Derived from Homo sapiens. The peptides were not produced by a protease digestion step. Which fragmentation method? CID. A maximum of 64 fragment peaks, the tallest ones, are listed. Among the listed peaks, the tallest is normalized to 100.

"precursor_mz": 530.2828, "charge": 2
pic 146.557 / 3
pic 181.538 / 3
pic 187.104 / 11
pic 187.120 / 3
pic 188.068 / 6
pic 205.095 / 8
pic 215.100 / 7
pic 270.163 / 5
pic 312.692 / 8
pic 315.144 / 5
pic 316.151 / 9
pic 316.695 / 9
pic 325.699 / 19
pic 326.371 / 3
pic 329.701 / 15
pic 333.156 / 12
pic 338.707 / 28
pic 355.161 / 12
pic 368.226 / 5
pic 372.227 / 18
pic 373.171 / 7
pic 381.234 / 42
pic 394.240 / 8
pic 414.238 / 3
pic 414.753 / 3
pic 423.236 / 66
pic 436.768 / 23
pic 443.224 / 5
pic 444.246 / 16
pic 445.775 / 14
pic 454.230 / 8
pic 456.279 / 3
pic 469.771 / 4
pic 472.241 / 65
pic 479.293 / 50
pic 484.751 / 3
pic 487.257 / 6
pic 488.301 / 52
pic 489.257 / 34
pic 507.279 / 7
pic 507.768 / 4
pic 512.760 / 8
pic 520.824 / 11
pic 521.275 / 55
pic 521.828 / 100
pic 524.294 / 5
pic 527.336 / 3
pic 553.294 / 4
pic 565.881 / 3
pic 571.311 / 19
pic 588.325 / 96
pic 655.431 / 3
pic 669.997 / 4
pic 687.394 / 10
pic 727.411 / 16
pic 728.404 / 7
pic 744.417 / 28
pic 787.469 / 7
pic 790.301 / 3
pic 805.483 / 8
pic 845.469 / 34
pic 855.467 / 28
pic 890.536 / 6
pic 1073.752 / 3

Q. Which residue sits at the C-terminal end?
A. Tryptophan (W)

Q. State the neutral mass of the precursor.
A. The calculation (m/z − 1.00728) × 2 returns 1058.551 Da.

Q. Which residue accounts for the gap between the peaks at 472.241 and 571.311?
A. Peak-to-peak difference 99.070; matches valine (V), residue mass 99.068.

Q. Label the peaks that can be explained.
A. y1+ = 205.095; y2+ = 333.156; y3+ = 489.257; y4+ = 588.325; y5+ = 687.394; y6+ = 744.417; y7+ = 845.469; y7++ = 423.236; b2+ = 215.100; b3+ = 316.151; b4+ = 373.171; b5+ = 472.241; b6+ = 571.311; b7+ = 727.411; b8+ = 855.467; y2-H2O+ = 315.144; b4-H2O+ = 355.161; b5-H2O+ = 454.230; b6-H2O+ = 553.294; a5+ = 444.246; precursor-H2O++ = 521.275

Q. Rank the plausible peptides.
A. DVTGVVRQW (high, 99%)

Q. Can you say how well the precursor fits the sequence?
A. A theoretical m/z of 530.2827 puts the error at +0.1 ppm.

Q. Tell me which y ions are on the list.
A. y1, y2, y3, y4, y5, y6 and y7.

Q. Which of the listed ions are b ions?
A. b2, b3, b4, b5, b6, b7 and b8.